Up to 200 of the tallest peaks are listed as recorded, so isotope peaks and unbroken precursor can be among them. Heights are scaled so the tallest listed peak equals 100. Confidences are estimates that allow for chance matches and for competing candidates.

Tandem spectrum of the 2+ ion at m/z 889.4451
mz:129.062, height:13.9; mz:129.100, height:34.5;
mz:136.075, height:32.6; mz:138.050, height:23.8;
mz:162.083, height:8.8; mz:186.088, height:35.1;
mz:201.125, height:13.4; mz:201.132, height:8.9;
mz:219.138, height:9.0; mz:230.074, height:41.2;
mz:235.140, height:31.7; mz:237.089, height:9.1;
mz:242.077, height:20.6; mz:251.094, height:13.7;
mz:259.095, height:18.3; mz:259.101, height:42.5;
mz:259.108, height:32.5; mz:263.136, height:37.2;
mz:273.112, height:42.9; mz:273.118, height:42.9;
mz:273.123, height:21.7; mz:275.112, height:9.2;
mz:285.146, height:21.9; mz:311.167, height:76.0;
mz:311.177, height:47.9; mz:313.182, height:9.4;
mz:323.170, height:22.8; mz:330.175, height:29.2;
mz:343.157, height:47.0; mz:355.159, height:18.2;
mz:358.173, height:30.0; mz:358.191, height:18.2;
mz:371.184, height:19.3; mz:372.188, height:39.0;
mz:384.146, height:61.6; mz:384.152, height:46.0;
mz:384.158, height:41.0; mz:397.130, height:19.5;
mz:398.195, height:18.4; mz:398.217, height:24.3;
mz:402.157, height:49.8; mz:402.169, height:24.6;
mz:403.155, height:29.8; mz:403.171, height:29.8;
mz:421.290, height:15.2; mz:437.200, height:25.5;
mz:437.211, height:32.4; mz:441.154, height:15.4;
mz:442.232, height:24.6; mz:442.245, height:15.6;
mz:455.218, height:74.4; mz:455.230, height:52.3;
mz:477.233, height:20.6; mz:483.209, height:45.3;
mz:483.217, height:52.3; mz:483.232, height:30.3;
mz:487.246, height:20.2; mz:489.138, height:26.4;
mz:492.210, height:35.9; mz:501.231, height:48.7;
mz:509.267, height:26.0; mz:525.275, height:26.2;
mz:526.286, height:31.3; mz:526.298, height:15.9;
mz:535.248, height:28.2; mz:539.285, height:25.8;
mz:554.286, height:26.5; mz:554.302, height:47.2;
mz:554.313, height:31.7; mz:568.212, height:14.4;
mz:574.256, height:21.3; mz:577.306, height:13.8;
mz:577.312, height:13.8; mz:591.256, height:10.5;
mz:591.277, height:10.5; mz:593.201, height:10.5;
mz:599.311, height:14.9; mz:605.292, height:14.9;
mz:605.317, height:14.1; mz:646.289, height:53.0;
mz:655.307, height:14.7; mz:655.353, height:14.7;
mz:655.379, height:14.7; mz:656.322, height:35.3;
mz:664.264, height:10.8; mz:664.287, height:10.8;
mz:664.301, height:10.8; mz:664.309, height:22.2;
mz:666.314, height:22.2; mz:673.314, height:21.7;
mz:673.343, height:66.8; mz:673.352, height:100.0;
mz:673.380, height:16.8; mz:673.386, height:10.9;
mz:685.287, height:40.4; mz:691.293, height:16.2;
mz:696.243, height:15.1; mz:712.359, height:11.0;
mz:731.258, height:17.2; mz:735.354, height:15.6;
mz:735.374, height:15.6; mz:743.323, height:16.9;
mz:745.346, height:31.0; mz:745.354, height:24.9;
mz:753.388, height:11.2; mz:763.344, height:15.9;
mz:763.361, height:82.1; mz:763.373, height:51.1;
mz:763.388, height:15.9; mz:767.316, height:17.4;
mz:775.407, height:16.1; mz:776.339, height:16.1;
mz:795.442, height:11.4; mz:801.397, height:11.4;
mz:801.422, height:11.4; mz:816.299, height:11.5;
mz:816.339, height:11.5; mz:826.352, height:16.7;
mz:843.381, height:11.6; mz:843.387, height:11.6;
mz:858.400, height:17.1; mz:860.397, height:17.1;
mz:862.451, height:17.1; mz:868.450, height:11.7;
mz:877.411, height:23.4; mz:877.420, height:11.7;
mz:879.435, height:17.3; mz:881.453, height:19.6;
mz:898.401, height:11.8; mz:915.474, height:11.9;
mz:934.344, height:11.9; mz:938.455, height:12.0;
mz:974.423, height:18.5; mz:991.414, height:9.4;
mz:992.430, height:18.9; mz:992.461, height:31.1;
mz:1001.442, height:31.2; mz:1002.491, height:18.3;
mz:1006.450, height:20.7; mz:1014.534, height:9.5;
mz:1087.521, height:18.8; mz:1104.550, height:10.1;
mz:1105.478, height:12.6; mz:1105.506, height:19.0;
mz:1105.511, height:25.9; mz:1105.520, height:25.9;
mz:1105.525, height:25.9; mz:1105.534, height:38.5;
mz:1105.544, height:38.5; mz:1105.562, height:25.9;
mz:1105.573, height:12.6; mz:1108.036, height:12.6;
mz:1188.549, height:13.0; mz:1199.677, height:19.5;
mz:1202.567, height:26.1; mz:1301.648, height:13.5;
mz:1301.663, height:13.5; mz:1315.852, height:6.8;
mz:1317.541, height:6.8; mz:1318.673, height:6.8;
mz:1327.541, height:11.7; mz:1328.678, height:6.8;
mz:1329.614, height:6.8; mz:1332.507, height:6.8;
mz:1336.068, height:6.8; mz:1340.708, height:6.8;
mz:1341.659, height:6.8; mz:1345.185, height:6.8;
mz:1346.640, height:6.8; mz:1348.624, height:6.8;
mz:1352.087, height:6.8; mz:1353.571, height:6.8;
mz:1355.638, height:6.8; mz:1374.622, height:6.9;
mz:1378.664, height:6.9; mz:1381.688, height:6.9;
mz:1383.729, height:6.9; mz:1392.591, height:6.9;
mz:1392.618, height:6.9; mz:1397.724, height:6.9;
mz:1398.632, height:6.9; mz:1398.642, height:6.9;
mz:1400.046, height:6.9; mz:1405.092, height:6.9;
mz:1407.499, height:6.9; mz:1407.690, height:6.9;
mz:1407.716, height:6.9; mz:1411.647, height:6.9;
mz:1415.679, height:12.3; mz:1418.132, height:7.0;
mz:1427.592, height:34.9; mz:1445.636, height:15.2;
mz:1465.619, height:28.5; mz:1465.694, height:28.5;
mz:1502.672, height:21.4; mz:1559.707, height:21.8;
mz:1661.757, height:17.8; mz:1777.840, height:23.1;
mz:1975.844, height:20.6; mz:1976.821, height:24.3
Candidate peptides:
- ESGQVYVNDLPVNSGVT	99%
Mods: none
Molecular formula: C76H120N20O29
Calculated mass: 1776.8530 Da
Precursor mass error: +12.7 ppm
Share of listed intensity explained: 30%
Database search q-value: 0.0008
Organism: Homo sapiens
Measured neutral mass: 1776.876 Da
Peak assignments: y7 (673.352), b7 (763.361), internal-PVN (311.167), b6-H2O (646.289), internal-PVNSG (455.230), b5-H2O (483.217), b4 (402.157), b5 (501.231), internal-NDL (343.157), b4-H2O (384.152), internal-SGQ (273.118), internal-NSG (259.101), internal-SGQV (372.188), internal-YVND (492.210), y7-NH3 (656.322), imm Y (136.075), internal-VNSG (358.173), b4 13C (403.155), internal-PVNSGV (554.286), b11 (1202.567), b10 (1105.520), b7-H2O (745.354), internal-VNDL (442.232), b8 (877.411), precursor (1777.840), b6 (664.309), b15 (1559.707), b14 (1502.672), y5 (477.233), b9 (992.430), b10-H2O (1087.521), b9-H2O (974.423), b8-NH3 (860.397), a7 (735.374), y7-H2O (655.353), b12 (1301.648), y2-H2O (201.125), b13 (1415.679), y2 (219.138), b13-NH3 (1398.642)

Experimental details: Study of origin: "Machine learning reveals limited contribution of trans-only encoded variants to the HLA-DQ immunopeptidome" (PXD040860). The sample originates from Homo sapiens. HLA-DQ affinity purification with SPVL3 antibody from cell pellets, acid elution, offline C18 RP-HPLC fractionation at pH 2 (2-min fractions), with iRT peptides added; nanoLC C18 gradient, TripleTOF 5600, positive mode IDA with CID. Conditions of this sample: run type: fraction series; strain: IHW09061; material: HLA-homozygous B lymphoblastoid cells; medium: RPMI with 15% fetal bovine serum and sodium pyruvate; extract: HLA-DQ-bound peptides (SPVL3 antibody affinity eluate); fraction: RP-HPLC fraction 21. Protease digestion: not performed. Run on TripleTOF 5600.